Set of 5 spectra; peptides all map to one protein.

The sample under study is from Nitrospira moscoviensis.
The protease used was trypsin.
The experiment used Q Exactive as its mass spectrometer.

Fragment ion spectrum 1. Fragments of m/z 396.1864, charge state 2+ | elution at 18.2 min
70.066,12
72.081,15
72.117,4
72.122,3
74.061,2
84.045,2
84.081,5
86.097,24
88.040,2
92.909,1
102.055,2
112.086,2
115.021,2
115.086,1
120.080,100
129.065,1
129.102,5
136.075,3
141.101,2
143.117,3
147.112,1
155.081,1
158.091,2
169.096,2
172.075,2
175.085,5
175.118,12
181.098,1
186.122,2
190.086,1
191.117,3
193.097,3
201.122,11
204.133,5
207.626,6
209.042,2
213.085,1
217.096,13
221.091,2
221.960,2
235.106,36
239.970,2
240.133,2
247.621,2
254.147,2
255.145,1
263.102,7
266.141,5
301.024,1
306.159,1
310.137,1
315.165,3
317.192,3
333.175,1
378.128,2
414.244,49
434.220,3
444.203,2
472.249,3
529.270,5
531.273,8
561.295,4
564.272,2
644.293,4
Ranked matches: {"FDDPAAR": "95%"}
Ions assigned: 175.118 (y1), 317.192 (y3), 414.244 (y4), 207.626 (y4^2), 529.270 (y5), 644.293 (y6), 263.102 (b2), 378.128 (b3), 158.091 (y1-17), 235.106 (a2), 141.101 (int PA-28), 169.096 (int PA), 213.085 (int DP), 240.133 (int PAA), 70.066 (imm P), 88.040 (imm D), 112.086 (imm R-17), 120.080 (imm F)

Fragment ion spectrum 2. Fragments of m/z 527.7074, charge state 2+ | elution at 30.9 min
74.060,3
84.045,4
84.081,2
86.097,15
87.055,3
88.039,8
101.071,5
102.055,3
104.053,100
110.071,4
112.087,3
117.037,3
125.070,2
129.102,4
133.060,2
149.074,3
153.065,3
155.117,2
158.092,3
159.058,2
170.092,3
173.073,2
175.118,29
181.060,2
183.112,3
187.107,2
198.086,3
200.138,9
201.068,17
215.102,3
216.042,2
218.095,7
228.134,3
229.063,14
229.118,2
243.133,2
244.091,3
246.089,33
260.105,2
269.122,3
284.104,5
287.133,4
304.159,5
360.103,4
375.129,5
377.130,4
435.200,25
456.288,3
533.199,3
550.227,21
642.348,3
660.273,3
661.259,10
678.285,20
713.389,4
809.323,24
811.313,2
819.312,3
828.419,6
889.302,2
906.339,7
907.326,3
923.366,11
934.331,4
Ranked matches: {"MNMQDMER": "99%"}
Ions assigned: 175.118 (y1), 304.159 (y2), 435.200 (y3), 550.227 (y4), 678.285 (y5), 809.323 (y6), 923.366 (y7), 246.089 (b2), 377.130 (b3), 158.092 (y1-17), 287.133 (y2-17), 533.199 (y4-17), 660.273 (y5-18), 661.259 (y5-17), 906.339 (y7-17), 229.063 (b2-17), 360.103 (b3-17), 218.095 (a2), 244.091 (int QD), 260.105 (int MQ), 375.129 (int MQD), 84.045 (imm E-18), 87.055 (imm N), 88.039 (imm D), 101.071 (imm Q), 102.055 (imm E), 104.053 (imm M), 112.087 (imm R-17)

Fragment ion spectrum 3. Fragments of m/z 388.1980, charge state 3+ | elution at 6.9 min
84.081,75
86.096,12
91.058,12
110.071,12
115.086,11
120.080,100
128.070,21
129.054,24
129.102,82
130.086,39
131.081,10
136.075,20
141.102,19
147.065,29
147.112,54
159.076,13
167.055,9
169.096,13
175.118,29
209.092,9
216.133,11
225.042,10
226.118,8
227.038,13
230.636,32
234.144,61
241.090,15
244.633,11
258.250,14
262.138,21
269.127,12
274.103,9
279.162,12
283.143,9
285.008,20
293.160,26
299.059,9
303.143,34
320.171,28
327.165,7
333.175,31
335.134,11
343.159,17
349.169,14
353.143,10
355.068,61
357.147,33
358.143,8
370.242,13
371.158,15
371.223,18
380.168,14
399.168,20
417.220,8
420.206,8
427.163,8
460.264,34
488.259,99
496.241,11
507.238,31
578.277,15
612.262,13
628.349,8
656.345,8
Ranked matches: {"YRPAPASADSK": "99%"}
Ions assigned: 147.112 (y1), 234.144 (y2), 349.169 (y3), 420.206 (y4), 507.238 (y5), 578.277 (y6), 320.171 (b2), 417.220 (b3), 488.259 (b4), 244.633 (b4^2), 293.160 (b5^2), 656.345 (b6), 129.102 (y1-18), 130.086 (y1-17), 216.133 (y2-18), 303.143 (b2-17), 460.264 (a4), 628.349 (a6), 274.103 (int SAD), 327.165 (int APAS), 84.081 (imm K-17), 136.075 (imm Y)

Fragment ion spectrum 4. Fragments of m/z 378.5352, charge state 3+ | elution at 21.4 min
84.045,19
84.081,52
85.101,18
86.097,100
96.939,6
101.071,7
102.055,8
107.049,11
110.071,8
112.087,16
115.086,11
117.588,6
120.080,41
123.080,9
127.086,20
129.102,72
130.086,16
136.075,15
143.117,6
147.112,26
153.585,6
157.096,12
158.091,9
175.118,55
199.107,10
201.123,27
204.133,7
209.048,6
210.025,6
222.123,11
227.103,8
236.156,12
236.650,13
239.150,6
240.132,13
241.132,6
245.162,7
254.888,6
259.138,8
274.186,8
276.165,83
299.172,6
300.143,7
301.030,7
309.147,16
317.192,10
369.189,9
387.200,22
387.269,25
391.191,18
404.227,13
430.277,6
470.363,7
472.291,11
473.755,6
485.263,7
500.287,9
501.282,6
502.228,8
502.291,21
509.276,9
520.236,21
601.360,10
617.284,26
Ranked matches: {"QKFIPEDTR": "99%"}
Ions assigned: 175.118 (y1), 276.165 (y2), 391.191 (y3), 520.236 (y4), 617.284 (y5), 309.147 (y5^2), 404.227 (b3), 158.091 (y1-17), 259.138 (y2-17), 502.228 (y4-18), 300.143 (y5-18^2), 239.150 (b2-18), 240.132 (b2-17), 120.080 (b2-18^2), 387.200 (b3-17), 500.287 (b4-17), 299.172 (b5-17^2), 101.071 (a1), 199.107 (int PE-28), 227.103 (int PE), 84.045 (imm E-18), 84.081 (imm K-17), 86.097 (imm L/I), 102.055 (imm E), 112.087 (imm R-17)

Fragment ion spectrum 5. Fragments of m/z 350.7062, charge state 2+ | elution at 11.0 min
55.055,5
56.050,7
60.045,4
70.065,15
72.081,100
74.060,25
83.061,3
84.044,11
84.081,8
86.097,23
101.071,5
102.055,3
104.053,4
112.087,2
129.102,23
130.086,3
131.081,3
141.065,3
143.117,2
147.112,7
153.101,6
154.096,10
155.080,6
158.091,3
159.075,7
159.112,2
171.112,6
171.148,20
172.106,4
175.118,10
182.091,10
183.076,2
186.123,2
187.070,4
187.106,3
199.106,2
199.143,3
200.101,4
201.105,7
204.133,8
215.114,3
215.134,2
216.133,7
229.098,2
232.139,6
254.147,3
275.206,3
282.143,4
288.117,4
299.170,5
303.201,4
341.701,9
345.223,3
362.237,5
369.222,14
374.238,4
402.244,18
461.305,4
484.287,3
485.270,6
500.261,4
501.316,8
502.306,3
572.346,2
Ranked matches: {"QAVGLGR": "99%"}
Ions assigned: 175.118 (y1), 232.139 (y2), 345.223 (y3), 402.244 (y4), 501.316 (y5), 572.346 (y6), 200.101 (b2), 299.170 (b3), 158.091 (y1-17), 215.114 (y2-17), 484.287 (y5-17), 182.091 (b2-18), 183.076 (b2-17), 282.143 (b3-17), 101.071 (a1), 172.106 (a2), 341.701 (p-18^2), 143.117 (int AV-28), 171.112 (int AV), 72.081 (imm V), 84.044 (imm Q-17), 86.097 (imm L/I), 112.087 (imm R-17)

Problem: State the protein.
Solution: Putative NADH-quinone oxidoreductase, subunit G (NITMOv2_0163, A0A0K2G6N0).

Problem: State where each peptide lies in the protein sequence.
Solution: QKFIPEDTR (140-148), QAVGLGR (381-387), FDDPAAR (589-595), YRPAPASADSK (773-783), MNMQDMER (819-826).

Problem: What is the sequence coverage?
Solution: The sequence coverage is 42 of 901 residues, equal to 5%.